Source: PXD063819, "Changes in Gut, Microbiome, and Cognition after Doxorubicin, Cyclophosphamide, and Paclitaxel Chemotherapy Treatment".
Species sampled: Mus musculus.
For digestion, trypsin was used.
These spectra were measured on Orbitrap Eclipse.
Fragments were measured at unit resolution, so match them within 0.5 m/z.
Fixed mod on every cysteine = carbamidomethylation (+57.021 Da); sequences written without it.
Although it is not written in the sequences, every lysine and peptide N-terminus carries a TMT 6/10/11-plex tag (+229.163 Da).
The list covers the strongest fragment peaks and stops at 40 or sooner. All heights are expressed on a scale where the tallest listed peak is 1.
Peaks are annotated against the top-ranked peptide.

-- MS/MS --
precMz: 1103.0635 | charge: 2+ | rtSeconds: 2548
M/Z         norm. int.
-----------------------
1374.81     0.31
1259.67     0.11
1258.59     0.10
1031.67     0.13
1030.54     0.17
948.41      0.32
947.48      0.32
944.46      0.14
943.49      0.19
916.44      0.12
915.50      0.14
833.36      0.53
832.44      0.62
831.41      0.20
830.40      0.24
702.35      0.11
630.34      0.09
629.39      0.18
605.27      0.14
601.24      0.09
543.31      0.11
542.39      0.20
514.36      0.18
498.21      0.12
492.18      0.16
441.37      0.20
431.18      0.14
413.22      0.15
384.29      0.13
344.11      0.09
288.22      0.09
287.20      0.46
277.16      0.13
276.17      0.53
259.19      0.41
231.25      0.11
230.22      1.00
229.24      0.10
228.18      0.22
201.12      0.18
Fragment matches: y7 at 832.44; y2 at 276.17; b1 at 287.20; a1 at 259.19; y8 at 947.48; b8 at 830.40; b4 at 542.39; b3 at 441.37; b9 at 943.49; b5 at 629.39; a4 at 514.36; b10 at 1030.54; y4 at 492.18; a3 at 413.22; b9 13C at 944.46; y5 at 605.27; a9 at 915.50; b10 13C at 1031.67; b2 at 384.29; y6-NH3 at 702.35; b12 at 1258.59; b5 13C at 630.34
Hits:
- GPGTSSGGLSIDDINLSETR	secure, 99%
Mods: only the fixed ones
Calculated monoisotopic mass: 2204.1124 Da
Mass error: +0.0 ppm
Matched intensity: 56%